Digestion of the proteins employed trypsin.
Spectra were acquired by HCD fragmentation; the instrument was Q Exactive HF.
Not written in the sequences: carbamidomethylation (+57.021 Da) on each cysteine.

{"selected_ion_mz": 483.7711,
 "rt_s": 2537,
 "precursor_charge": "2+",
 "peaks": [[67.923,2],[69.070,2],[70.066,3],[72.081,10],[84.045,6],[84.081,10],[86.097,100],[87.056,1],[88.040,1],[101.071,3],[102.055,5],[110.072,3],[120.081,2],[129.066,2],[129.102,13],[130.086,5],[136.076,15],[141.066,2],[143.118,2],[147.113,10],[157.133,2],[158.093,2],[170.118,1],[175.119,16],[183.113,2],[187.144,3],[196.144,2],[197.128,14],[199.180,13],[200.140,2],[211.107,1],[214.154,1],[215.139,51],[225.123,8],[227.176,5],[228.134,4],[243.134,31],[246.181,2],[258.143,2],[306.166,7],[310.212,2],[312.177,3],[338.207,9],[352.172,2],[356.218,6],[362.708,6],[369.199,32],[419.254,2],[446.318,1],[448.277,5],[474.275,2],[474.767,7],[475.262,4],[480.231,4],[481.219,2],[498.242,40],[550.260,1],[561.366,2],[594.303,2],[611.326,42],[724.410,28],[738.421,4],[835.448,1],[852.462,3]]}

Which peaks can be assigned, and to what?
{"175.119": "y1 +R", "312.177": "y2 +H", "369.199": "y3 +G", "498.242": "y4 +E", "611.326": "y5 +L", "306.166": "y5²⁺", "724.410": "y6 +L", "362.708": "y6²⁺", "419.254": "y7²⁺ +L", "243.134": "b2 +EL", "356.218": "b3 +L", "158.093": "y1-NH3", "352.172": "y3-NH3", "480.231": "y4-H2O", "481.219": "y4-NH3", "594.303": "y5-NH3", "225.123": "b2-H2O", "338.207": "b3-H2O", "102.055": "a1", "215.139": "a2", "474.767": "p-H2O²⁺", "475.262": "p-NH3²⁺", "199.180": "LL-CO internal", "227.176": "LL internal", "84.045": "immonium E-H2O", "86.097": "immonium L/I", "110.072": "immonium H"}

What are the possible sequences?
{"ELLLEGHR": "99%"}

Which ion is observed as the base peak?
The ion observed at m/z 86.097 is immonium L/I. It represents the immonium ion of leucine or isoleucine.

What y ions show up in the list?
y1, y2, y3, y4, y5, y6 and y7.

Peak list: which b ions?
b2 and b3.

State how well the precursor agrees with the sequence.
Using the theoretical m/z of 483.7720, one obtains an error of -1.8 ppm.